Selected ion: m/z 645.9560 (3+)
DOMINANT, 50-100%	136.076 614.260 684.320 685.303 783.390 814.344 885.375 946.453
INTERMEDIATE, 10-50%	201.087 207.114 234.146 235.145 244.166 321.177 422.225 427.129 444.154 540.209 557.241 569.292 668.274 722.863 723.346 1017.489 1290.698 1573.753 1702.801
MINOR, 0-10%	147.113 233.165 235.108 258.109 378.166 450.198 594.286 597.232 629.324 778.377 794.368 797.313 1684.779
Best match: (cam)-MC(cam)AELGAEAYVDFTSSK
Assignment confidence: uncertain, 50%
Other possibilities: MC(cam)AELGAE(cam)AYVDFTSSK [outside chance, 15%]; MC(cam)AE(cam)LGAEAYVDFTSSK [outside chance, 5%]; none of these [outside chance, 30%]
The site of the modification is ambiguous.
Neutral mass: 1934.846 Da
Fragment annotation (best match): 147.113 is y1 | 234.146 is y2 | 321.177 is y3 | 422.225 is y4 | 569.292 is y5 | 684.320 is y6 | 783.390 is y7 | 946.453 is y8 | 1017.489 is y9 | 201.087 is internal AE | 207.114 is internal AY-CO | 235.108 is internal AY | 258.109 is internal GAE | 378.166 is internal YVD | 136.076 is immonium Y

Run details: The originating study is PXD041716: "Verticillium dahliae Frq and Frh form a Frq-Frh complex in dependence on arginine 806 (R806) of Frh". Sample organism: Verticillium dahliae JR2. Experimental condition: strain: JR2; material: mycelium; medium: simulated xylem medium; time: 2 days; extract: GFP pull-down eluate. Peptides were produced with trypsin as the protease. The spectra were recorded on Q Exactive HF. Peaks come from MaxQuant's processed lists, in which most multiply charged fragments are given as 1+.